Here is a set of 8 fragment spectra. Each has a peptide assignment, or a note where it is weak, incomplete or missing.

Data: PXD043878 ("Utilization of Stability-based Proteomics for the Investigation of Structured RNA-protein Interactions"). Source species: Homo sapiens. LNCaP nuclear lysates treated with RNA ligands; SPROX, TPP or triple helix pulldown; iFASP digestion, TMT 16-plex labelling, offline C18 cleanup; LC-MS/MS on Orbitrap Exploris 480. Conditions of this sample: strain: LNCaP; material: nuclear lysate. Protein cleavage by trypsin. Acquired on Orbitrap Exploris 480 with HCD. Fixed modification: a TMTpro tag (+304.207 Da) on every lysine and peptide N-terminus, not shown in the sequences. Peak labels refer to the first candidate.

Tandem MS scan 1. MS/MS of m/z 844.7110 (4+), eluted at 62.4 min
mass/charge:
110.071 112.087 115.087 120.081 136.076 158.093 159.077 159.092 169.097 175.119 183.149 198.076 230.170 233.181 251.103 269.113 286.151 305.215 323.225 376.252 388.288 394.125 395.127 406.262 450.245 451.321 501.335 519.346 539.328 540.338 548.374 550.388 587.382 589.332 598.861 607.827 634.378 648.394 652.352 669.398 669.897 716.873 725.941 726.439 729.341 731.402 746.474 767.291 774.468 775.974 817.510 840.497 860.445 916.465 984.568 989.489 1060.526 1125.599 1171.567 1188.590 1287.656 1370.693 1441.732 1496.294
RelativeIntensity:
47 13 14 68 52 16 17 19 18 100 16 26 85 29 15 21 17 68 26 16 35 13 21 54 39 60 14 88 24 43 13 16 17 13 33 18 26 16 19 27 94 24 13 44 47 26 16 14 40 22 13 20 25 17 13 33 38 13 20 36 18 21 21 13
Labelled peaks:
175.119	y1
305.215	intact tag
540.338	b4++
1060.526	y10
1188.590	y11
989.489	y9
731.402	y7
860.445	y8
1171.567	y11-NH3
1287.656	y12
158.093	y1-NH3
112.087	Imm-R-NH3
589.332	y5
Candidate sequences:
1) KNLDVM(+15.99)KEAMVQAEEAAAEITR - 0.50
2) KNLDVMKEAM(+15.99)VQAEEAAAEITR - 0.40
Same sequence; the site is what is uncertain.

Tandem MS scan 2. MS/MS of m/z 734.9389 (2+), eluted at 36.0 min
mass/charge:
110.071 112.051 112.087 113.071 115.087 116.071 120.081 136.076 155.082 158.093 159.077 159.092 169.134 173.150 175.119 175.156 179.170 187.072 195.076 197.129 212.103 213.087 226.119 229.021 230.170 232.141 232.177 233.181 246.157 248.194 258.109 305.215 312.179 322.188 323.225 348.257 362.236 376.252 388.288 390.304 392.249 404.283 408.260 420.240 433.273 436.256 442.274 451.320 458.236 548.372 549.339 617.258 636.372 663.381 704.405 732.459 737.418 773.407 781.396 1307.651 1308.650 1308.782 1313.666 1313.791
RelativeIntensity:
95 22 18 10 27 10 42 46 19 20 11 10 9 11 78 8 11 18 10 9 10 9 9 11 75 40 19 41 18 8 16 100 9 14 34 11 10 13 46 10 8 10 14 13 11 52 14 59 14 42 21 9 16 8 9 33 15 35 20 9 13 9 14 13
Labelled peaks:
305.215	intact tag
451.320	y1
436.256	b1
548.372	y2
732.459	y4
549.339	b2
636.372	b3
737.418	b4
408.260	a1
Candidate sequences:
1) MISTPSPK - 0.99
Modified residues: only the fixed ones; Share of listed intensity explained: 24%; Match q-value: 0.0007

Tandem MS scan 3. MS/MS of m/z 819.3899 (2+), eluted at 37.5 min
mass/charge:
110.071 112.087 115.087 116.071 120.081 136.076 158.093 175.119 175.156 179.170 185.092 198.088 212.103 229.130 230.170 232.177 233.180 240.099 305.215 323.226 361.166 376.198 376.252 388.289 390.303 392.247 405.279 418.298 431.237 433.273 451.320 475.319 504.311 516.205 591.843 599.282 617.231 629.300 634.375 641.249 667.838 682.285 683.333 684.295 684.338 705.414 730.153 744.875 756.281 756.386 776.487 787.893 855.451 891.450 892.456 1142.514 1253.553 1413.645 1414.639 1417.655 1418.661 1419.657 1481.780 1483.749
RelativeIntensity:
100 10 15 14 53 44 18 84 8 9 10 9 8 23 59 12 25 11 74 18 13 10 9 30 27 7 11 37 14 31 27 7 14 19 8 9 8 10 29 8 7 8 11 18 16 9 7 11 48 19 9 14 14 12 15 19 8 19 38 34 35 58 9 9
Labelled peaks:
175.119	y1
305.215	intact tag
120.081	Imm-F
433.273	b1
158.093	y1-NH3
504.311	b2
891.450	b7
405.279	a1
683.333	y5-CH4SO
112.087	Imm-R-NH3
Candidate sequences:
1) QASGGGEM(+15.99)FFMR - 0.55
2) QASGGGEMFFM(+15.99)R - 0.35
Same sequence; the site is what is uncertain.

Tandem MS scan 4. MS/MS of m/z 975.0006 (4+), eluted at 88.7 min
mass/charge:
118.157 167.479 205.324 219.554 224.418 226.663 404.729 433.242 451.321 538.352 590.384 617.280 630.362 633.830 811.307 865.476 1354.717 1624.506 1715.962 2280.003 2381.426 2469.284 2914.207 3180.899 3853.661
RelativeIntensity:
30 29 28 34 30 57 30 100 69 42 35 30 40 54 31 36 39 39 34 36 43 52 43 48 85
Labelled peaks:
451.321	y1
538.352	y2
865.476	b6
590.384	b3
Candidate sequences:
1) TAIAM(+15.99)GMAQALGPDTPFTAIAGSEIFSLEM(+15.99)SK - 0.60

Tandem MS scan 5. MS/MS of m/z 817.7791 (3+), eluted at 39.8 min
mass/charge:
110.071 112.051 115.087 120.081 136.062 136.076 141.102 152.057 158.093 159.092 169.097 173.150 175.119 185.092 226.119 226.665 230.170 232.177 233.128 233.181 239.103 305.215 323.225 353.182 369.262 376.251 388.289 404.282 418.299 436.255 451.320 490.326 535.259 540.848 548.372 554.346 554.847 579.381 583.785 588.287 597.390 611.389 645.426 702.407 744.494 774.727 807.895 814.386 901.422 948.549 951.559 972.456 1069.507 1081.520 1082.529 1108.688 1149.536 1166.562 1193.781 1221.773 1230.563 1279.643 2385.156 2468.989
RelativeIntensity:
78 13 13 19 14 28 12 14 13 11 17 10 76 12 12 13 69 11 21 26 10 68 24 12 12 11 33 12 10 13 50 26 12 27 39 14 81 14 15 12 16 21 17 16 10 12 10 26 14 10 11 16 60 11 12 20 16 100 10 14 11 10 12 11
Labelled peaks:
1166.562	y11-CH4SO
554.847	b4++
175.119	y1
305.215	intact tag
1069.507	y10-CH4SO
814.386	y7-CH4SO
490.326	b3++
611.389	b5++
1108.688	b4
972.456	y9-CH4SO
1221.773	b5
901.422	y8-CH4SO
158.093	y1-NH3
369.262	b1++
1230.563	y11
1193.781	a5
1279.643	y12-CH4SO
Candidate sequences:
1) KLEEIPPASPEM(+15.99)AQMR - 0.65
2) KLEEIPPASPEMAQM(+15.99)R - 0.25
Same sequence; the site is what is uncertain.

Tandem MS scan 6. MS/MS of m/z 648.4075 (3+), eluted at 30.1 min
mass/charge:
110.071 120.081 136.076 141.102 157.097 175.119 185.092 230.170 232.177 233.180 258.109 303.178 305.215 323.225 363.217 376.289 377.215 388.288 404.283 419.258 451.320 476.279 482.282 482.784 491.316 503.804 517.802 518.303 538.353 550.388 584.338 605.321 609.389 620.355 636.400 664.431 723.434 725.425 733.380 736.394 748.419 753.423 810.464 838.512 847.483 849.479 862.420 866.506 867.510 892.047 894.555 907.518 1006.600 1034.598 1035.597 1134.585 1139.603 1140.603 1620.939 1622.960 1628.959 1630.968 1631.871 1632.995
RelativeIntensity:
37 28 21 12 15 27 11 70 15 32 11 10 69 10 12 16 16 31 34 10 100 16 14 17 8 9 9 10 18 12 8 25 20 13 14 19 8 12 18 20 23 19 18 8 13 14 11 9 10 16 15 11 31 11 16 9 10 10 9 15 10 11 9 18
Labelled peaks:
451.320	y1
305.215	intact tag
404.283	b1
748.419	b4
664.431	y3
376.289	a1
620.355	b3
847.483	b5
550.388	y2
491.316	b2
Candidate sequences:
1) VSEQVKNVK - 0.99
Modified residues: only the fixed ones; Share of listed intensity explained: 26%; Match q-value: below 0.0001

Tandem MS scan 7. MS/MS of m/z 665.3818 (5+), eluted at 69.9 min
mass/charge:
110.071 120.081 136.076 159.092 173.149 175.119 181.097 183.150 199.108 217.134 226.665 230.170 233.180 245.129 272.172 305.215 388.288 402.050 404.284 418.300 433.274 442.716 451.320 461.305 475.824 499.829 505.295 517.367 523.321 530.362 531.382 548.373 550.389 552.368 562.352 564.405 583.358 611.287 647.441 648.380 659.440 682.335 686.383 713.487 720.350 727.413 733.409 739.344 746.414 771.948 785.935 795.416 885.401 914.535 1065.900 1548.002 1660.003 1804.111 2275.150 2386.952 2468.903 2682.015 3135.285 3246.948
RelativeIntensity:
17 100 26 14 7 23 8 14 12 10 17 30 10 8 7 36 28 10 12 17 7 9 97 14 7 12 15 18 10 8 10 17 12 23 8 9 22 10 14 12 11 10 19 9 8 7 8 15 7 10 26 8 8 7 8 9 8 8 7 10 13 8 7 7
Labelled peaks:
120.081	Imm-F
451.320	y1
305.215	intact tag
785.935	b8++
583.358	b5++
505.295	b2
159.092	Imm-W
499.829	y3++
771.948	y7++
733.409	b4
Candidate sequences:
1) EAVEKEFEPLLNWMKDK - 0.90
Modified residues: only the fixed ones; Share of listed intensity explained: 35%; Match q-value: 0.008

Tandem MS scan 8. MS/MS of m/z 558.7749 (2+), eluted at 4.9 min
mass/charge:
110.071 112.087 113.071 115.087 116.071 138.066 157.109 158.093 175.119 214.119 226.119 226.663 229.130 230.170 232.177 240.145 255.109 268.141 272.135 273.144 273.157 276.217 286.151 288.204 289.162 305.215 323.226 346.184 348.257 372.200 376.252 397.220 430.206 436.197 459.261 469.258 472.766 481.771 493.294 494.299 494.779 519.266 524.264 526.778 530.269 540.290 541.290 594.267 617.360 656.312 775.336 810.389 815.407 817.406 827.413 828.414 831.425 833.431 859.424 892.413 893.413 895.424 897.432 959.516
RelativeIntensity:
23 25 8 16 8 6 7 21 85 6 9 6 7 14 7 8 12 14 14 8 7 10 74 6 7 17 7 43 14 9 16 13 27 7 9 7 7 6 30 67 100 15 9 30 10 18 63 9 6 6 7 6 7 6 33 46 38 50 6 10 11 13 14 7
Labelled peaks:
175.119	y1
526.778	parent-CH4SO++
112.087	Imm-R-NH3
158.093	y1-NH3
305.215	intact tag
376.252	b1
272.135	y2-NH3
348.257	a1
530.269	y5-CH4SO
372.200	y3-CH4SO
594.267	y5
289.162	y2
157.109	y1-H2O
436.197	y3
810.389	b5-H2O
617.360	b4-CH4SO
Candidate sequences:
1) AM(+15.99)GTM(+15.99)NR - 0.90
Modified residues: oxidation on M2 and oxidation on M5; Share of listed intensity explained: 23%; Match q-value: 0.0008